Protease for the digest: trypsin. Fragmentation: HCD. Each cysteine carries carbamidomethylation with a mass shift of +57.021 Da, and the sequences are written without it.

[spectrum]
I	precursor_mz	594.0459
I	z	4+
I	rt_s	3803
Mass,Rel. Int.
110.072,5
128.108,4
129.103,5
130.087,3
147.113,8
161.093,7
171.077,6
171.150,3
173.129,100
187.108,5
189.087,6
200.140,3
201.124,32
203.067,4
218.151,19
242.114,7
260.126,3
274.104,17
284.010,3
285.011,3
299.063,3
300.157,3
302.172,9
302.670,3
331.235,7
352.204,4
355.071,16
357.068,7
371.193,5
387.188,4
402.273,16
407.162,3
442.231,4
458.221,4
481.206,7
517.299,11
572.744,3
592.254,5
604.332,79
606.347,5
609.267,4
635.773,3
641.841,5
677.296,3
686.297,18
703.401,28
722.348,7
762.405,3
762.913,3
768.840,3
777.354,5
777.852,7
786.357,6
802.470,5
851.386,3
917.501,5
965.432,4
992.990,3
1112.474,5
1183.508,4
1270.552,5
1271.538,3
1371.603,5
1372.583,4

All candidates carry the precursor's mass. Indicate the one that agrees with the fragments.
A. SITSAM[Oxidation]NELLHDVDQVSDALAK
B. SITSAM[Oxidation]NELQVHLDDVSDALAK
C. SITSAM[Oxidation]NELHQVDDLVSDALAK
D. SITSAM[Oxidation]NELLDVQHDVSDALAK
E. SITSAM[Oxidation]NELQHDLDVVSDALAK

E, sequence SITSAM[Oxidation]NELQHDLDVVSDALAK.

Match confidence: very high, 99%
Ion assignments:
y1: 147.113
y2: 218.151
y3: 331.235
y4: 402.273
y5: 517.299
y6: 604.332
y6²⁺: 302.670
y7: 703.401
y7²⁺: 352.204
y8: 802.470
y9: 917.501
y12²⁺: 641.841
y14²⁺: 762.405
y18²⁺: 992.990
b2: 201.124
b3: 302.172
b14²⁺: 786.357
y1-H2O: 129.103
y1-NH3: 130.087
y2-H2O: 200.140
b4-H2O: 371.193
b5-H2O: 442.231
b14-H2O²⁺: 777.354
a2: 173.129
int TS-CO: 161.093
int TS-H2O: 171.077
int VS: 187.108
int TS: 189.087
int SD: 203.067
int TSA-H2O: 242.114
int TSA: 260.126
int SDA: 274.104
int DAL: 300.157
int SDAL: 387.188
int TSAM[Oxidation]: 407.162
int HDLD: 481.206
immonium H: 110.072
y14²⁺+i: 762.913
b14-H2O²⁺+i: 777.852